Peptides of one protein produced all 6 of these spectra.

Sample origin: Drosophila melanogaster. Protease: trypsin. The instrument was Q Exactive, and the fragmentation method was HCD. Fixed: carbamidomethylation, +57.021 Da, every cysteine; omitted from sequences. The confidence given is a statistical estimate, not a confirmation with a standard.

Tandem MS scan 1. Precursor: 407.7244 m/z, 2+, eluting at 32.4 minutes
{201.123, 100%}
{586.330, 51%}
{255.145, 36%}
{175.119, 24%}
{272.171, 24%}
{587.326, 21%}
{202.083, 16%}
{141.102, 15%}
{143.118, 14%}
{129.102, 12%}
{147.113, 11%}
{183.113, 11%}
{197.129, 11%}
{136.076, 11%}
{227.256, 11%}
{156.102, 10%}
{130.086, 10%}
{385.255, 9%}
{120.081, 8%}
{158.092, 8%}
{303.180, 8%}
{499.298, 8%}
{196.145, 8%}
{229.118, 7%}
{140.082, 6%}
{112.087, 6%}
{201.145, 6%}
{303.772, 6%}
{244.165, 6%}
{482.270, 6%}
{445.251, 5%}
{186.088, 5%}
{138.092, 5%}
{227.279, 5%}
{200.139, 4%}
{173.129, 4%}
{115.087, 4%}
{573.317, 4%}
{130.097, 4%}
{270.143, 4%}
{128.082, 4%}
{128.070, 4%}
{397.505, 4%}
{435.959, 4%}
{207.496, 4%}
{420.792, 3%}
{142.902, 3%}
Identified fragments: 175.119 = y1, 272.171 = y2, 385.255 = y3, 499.298 = y4, 586.330 = y5, 229.118 = b2, 158.092 = y1-17, 255.145 = y2-17, 482.270 = y4-17, 201.123 = a2, 202.083 = int. SN, 112.087 = imm(R-17)
Best match: DLSNLPR, firm, 98%

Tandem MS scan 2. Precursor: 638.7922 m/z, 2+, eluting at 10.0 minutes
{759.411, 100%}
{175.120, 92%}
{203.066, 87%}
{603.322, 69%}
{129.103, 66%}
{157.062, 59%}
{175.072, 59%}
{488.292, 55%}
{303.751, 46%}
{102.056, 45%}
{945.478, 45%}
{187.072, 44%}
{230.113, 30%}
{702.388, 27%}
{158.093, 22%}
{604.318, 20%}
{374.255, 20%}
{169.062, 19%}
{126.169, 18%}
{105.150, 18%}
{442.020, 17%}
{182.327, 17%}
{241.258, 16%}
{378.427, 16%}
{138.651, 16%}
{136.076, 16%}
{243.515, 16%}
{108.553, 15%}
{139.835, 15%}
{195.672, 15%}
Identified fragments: 175.120 = y1, 374.255 = y3, 488.292 = y4, 603.322 = y5, 702.388 = y6, 759.411 = y7, 945.478 = y9, 203.066 = b2, 158.093 = y1-17, 175.072 = a2, 169.062 = int. EG-18, 187.072 = int. EG, 102.056 = imm(E)
Best match: SDEGEGVDNAKR, firm, 99%

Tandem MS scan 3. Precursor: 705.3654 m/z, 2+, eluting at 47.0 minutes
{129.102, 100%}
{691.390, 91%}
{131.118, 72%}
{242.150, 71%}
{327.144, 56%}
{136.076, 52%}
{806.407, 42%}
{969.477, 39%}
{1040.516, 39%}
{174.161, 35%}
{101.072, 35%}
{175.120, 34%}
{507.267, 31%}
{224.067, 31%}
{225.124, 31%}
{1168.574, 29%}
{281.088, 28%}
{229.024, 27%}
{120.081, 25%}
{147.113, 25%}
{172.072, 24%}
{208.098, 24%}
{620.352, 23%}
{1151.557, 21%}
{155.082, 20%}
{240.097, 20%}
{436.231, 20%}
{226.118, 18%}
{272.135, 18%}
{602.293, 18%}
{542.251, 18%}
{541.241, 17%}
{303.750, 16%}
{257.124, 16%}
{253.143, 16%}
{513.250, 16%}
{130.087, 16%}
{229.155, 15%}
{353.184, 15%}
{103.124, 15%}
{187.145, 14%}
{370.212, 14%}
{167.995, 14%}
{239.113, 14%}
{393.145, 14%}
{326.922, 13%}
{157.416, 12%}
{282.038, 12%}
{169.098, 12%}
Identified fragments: 175.120 = y1, 436.231 = y3, 507.267 = y4, 620.352 = y5, 691.390 = y6, 806.407 = y7, 969.477 = y8, 1040.516 = y9, 1168.574 = y10, 242.150 = b2, 370.212 = b3, 272.135 = y2-17, 1151.557 = y10-17, 225.124 = b2-17, 353.184 = b3-17, 257.124 = int. QQ, 101.072 = imm(Q), 120.081 = imm(F), 136.076 = imm(Y)
Best match: LQQAYDALAFNR, firm, 99%

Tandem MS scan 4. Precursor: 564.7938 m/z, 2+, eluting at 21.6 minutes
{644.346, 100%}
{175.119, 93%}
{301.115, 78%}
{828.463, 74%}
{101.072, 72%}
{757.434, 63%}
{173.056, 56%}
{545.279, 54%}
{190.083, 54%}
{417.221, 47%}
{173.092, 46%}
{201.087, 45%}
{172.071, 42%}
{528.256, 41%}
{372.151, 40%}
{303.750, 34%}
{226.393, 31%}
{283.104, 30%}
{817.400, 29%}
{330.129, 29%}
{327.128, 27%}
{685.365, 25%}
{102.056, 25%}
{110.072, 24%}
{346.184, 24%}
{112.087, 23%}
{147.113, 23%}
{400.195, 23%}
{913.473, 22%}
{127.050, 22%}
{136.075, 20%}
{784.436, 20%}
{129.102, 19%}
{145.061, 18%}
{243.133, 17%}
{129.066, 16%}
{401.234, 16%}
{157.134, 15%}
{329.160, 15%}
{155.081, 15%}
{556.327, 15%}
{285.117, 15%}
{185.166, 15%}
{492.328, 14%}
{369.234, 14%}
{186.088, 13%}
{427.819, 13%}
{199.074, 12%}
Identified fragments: 175.119 = y1, 346.184 = y3, 417.221 = y4, 545.279 = y5, 644.346 = y6, 757.434 = y7, 828.463 = y8, 173.056 = b2, 301.115 = b3, 372.151 = b4, 329.160 = y3-17, 400.195 = y4-17, 528.256 = y5-17, 283.104 = b3-18, 145.061 = a2, 129.066 = int. AG, 172.071 = int. GN, 186.088 = int. GQ, 101.072 = imm(Q), 112.087 = imm(R-17)
Best match: DGQALVQAGNR, firm, 99%

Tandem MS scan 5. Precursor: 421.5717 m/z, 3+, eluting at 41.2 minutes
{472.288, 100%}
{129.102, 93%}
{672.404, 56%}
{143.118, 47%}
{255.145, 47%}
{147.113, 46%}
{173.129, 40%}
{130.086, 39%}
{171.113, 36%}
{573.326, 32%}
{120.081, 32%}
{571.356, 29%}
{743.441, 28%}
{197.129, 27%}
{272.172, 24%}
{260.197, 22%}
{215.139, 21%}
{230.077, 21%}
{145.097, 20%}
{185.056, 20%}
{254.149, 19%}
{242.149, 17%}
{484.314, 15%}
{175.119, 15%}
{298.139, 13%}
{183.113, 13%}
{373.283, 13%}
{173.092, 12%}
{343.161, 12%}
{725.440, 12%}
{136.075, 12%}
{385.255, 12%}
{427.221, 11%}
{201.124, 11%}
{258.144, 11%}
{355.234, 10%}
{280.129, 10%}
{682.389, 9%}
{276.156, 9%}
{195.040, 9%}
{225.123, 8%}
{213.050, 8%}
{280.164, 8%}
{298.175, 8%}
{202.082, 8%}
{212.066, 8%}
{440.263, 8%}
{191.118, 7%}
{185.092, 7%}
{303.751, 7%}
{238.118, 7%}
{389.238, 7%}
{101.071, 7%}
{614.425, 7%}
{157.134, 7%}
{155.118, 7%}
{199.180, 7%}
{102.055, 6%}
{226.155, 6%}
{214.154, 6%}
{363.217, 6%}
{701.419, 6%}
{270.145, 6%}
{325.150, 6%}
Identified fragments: 147.113 = y1, 276.156 = y2, 389.238 = y3, 573.326 = y5, 701.419 = y6, 129.102 = y1-18, 130.086 = y1-17, 258.144 = y2-18, 225.123 = b2-18, 102.055 = a1, 215.139 = a2, 120.081 = imm(F)
Best match: ELTAFKPSIEK, firm, 99%
Probably co-isolated: VATVSLPR [z=2] - 171.113 = b2, 175.119 = y1, 272.172 = y2, 385.255 = y3, 472.288 = y4, 571.356 = y5, 672.404 = y6, 743.441 = y7

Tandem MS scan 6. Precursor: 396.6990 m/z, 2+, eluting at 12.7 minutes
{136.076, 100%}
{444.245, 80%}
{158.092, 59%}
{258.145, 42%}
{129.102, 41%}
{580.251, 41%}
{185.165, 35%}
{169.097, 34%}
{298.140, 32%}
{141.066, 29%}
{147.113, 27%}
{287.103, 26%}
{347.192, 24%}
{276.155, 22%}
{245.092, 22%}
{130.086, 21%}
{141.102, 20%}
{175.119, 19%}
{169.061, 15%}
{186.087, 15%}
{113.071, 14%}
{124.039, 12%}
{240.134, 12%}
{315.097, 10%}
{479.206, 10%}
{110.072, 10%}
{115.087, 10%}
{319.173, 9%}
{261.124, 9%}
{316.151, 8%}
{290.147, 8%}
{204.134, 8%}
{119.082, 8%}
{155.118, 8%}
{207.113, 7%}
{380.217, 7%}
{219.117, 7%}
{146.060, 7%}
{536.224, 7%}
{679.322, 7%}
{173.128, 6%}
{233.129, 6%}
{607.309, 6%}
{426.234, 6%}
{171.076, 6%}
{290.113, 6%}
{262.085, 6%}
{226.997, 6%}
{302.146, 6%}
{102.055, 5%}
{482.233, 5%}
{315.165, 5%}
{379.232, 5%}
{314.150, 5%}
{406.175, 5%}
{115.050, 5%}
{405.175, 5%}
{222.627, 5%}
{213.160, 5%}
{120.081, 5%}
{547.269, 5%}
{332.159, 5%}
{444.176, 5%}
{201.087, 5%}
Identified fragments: 147.113 = y1, 276.155 = y2, 347.192 = y3, 444.245 = y4, 222.627 = y4^2, 607.309 = y5, 186.087 = b2, 129.102 = y1-18, 130.086 = y1-17, 258.145 = y2-18, 426.234 = y4-18, 169.061 = b2-17, 158.092 = a2, 141.102 = int. PA-28, 169.097 = int. PA, 201.087 = int. AE, 233.129 = int. YP-28, 261.124 = int. YP, 298.140 = int. PAE, 332.159 = int. AYP, 102.055 = imm(E), 136.076 = imm(Y)
Best match: NAYPAEK, firm, 99%

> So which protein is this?
Karst, isoform E (kst, A8JNJ6).